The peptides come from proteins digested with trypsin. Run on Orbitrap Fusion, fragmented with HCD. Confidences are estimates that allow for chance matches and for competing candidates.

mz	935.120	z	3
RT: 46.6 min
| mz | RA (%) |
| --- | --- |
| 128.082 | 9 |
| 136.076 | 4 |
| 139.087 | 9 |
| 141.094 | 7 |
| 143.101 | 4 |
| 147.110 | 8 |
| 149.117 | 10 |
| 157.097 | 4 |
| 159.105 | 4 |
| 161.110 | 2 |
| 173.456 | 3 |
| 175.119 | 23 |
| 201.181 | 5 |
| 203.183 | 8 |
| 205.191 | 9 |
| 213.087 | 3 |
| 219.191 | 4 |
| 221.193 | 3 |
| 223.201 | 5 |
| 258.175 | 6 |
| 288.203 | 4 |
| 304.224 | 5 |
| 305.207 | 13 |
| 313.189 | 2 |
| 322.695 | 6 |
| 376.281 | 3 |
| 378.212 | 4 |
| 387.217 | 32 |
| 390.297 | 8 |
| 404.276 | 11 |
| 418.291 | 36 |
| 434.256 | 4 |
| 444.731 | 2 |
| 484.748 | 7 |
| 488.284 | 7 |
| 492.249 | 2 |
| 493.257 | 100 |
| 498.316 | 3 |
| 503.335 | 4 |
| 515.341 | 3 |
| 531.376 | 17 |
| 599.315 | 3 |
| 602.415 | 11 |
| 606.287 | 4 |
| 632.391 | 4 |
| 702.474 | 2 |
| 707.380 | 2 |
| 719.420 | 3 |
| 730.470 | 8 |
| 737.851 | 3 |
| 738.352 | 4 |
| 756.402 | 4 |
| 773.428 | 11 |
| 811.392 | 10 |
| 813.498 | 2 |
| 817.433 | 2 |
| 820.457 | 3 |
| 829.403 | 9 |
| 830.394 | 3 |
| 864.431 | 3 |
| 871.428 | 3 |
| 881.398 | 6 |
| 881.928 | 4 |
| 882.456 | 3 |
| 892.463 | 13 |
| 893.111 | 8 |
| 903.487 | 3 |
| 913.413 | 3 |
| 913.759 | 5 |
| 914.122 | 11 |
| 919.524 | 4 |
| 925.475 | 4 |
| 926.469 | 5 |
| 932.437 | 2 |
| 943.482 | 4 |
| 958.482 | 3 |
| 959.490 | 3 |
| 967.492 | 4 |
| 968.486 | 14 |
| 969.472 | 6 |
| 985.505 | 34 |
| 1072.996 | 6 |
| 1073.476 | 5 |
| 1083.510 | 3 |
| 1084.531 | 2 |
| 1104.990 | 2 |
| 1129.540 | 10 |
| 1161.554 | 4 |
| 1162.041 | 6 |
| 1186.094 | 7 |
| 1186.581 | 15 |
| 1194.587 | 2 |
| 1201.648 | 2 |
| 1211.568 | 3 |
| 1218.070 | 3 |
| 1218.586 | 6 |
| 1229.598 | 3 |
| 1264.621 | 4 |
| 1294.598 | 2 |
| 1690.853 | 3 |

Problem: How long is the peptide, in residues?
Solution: A total of 21 residues.

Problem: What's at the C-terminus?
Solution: Residue: arginine (R).

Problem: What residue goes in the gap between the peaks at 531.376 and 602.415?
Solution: It works out to 71.039, which fits alanine (A) (residue mass 71.037).

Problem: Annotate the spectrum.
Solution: 175.119: y1, 515.341: y4, 258.175: y4^2, 322.695: y5^2, 773.428: y6, 387.217: y6^2, 444.731: y7^2, 985.505: y8, 493.257: y8^2, 913.413: y15^2, 418.291: b1, 531.376: b2, 602.415: b3, 730.470: b4, 498.316: y4-NH3, 756.402: y6-NH3, 378.212: y6-H2O^2, 871.428: y7-NH3, 967.492: y8-H2O, 968.486: y8-NH3, 484.748: y8-NH3^2, 1083.510: y9-NH3, 1211.568: y10-NH3, 606.287: y10-NH3^2, 390.297: a1, 213.087: int. DP, 313.189: int. LAQ, 136.076: immonium Y

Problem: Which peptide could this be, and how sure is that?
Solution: (+304.21)-ILAQM(+15.99)TGTEYM(+15.99)QDPDEEALRR
Reliability: firm

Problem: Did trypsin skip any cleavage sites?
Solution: The enzyme failed to cut after R20, giving a count of 1.

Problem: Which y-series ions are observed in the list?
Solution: y1, y4, y5, y6, y7, y8 and y15.

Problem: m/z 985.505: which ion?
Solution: The ion y8 gives the peak at m/z 985.505; it corresponds to the last 8 residues (PDEEALRR), charge 1+.

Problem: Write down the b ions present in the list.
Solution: b1, b2, b3 and b4.